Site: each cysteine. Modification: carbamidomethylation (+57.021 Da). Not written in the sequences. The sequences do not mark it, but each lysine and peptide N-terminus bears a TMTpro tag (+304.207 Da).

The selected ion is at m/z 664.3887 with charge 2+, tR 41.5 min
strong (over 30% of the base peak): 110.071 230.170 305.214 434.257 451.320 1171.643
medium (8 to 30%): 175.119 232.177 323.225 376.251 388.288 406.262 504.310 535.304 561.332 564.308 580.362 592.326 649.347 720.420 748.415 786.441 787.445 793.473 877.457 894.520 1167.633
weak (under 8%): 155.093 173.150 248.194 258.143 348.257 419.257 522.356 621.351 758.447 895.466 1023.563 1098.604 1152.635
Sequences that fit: {"ETGGVEK": "99%"}
Backbone bonds with an ion: 6 of 6
Protein: Double-strand-break repair protein rad21 homolog (Rad21, Q61550)
Residues: 365-371
Protein's organism: Mus musculus
Measured neutral mass: 1326.763 Da
Ion assignments:
- 305.21: intact tag
- 406.26: a1
- 434.26: b1
- 451.32: y1
- 535.30: b2
- 580.36: y2
- 592.33: b3
- 621.35: a4
- 649.35: b4
- 720.42: a5
- 748.42: b5
- 793.47: y5
- 877.46: b6
- 894.52: y6

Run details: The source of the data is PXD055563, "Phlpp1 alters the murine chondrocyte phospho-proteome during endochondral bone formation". In terms of species, the sample is from Mus musculus. Conditions of this sample: material: chondrocytes; extract: total protein (unenriched); fraction: 08. Proteolysis: trypsin. Run on Orbitrap Fusion Lumos.